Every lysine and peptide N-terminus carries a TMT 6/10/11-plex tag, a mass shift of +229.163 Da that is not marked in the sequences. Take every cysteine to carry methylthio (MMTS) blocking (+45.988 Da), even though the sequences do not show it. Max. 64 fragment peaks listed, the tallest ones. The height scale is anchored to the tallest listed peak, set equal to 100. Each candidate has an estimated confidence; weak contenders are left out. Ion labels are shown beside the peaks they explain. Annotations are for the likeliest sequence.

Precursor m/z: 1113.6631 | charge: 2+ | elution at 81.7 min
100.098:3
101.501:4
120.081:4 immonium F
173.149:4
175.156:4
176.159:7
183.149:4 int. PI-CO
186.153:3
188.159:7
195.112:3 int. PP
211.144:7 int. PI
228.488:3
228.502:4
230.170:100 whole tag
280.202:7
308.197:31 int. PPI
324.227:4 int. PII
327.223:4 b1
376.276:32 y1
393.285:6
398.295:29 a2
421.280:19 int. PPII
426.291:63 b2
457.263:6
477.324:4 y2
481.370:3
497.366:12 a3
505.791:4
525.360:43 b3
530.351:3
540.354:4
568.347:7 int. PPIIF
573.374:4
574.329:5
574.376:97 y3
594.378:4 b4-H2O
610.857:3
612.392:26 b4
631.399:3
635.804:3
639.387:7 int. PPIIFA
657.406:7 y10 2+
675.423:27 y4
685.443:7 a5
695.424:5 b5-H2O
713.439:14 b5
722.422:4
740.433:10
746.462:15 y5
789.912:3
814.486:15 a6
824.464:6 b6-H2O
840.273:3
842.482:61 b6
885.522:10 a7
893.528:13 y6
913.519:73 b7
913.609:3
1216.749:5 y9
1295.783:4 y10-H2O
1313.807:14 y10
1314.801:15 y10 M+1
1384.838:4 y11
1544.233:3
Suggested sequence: PVVSTEAPPIIFATPTK 0.99
Mods: only the fixed ones
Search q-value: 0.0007
Measured neutral mass: 2225.312 Da

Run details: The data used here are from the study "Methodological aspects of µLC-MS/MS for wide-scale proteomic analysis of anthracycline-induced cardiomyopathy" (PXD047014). Organism: Oryctolagus cuniculus. Conditions of this sample: strain: New Zealand White; material: left ventricular myocardium; tmt channels: daunorubicin-treated and saline control, 3 animals each. The protease used was trypsin. MS instrument: Q Exactive | fragmentation: HCD.